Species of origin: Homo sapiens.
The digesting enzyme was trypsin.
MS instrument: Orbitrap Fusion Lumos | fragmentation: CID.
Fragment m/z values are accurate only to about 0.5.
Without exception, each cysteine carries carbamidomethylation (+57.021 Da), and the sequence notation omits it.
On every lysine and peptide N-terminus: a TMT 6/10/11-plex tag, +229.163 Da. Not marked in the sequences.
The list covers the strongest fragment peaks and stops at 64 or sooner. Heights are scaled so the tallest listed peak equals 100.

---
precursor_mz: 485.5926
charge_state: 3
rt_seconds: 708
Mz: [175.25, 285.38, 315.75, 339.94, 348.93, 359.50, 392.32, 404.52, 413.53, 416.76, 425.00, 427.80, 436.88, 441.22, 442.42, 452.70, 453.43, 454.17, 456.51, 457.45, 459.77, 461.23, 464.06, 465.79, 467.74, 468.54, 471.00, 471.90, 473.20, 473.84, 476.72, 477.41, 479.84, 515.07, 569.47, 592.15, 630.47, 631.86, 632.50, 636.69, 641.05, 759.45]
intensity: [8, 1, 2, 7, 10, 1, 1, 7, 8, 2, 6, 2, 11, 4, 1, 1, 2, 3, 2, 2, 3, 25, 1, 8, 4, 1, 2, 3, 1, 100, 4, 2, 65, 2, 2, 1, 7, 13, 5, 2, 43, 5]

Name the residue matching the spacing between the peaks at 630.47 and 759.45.
Gap: 128.98 | Match: glutamate (E) | Residue mass: 129.04

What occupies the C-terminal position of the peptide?
The residue is arginine (R).

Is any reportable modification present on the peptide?
The answer is no.

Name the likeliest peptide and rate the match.
#1 ERDEIRHDR: 98%

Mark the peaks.
mz,ion
175.25,y1
339.94,y5-H2O²⁺
348.93,y5²⁺
413.53,y6²⁺
436.88,b5²⁺
479.84,precursor-H2O³⁺
630.47,b3
631.86,b8-H2O²⁺
641.05,b8²⁺
759.45,b4

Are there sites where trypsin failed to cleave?
Missed sites: 2, after R2 and R6.

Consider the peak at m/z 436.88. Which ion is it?
m/z: 436.88 | Ion: b5²⁺ | Description: the first 5 residues (ERDEI), charge 2+

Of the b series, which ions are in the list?
b3, b4, b5 and b8.